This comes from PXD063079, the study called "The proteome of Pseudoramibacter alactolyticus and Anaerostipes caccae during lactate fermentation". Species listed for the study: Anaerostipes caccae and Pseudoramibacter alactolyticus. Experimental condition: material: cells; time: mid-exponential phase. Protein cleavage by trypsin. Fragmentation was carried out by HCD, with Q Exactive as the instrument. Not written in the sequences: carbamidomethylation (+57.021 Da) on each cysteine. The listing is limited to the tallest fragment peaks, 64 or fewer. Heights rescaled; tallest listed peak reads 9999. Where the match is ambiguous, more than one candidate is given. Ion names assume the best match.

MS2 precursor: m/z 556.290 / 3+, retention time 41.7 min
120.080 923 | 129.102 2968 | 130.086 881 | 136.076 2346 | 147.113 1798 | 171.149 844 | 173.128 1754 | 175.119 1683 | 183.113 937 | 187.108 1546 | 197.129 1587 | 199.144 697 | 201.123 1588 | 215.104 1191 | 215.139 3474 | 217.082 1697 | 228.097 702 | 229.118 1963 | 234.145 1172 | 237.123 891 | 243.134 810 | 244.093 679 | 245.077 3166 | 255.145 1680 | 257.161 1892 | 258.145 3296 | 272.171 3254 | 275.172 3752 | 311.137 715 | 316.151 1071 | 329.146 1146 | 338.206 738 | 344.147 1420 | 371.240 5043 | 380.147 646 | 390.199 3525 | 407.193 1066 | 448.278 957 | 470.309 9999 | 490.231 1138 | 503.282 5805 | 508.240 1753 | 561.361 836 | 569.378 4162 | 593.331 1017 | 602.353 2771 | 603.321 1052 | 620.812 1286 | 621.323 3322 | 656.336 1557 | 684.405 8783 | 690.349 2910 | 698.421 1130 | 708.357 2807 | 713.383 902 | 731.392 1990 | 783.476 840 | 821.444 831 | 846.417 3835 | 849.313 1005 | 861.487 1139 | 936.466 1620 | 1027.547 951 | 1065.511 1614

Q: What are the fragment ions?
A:
  147.113 y1 +K
  275.172 y2 +Q
  390.199 y3 +D
  503.282 y4 +L
  602.353 y5 +V
  731.392 y6 +E
  846.417 y7 +D
  407.193 b3 +KYD
  508.240 b4 +T
  621.323 b5 +I
  708.357 b6 +S
  821.444 b7 +L
  936.466 b8 +D
  1065.511 b9 +E
  129.102 y1-H2O
  130.086 y1-NH3
  257.161 y2-H2O
  258.145 y2-NH3
  713.383 y6-H2O
  490.231 b4-H2O
  690.349 b6-H2O
  593.331 a5
  316.151 SLD internal
  344.147 DEV internal
  380.147 YDT internal
  136.076 imm(Y)

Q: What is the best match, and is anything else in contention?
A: KYDTISLDEVLDQK
Confidence: 99%
Lower-ranked matches: n/a
Probably co-isolated: GSTTYMDEVDVVVPR (3+), giving y1 175.119, y2 272.171, y3 371.240, y4 470.309, y5 569.378, y6 684.405, y7 783.476, y9 1027.547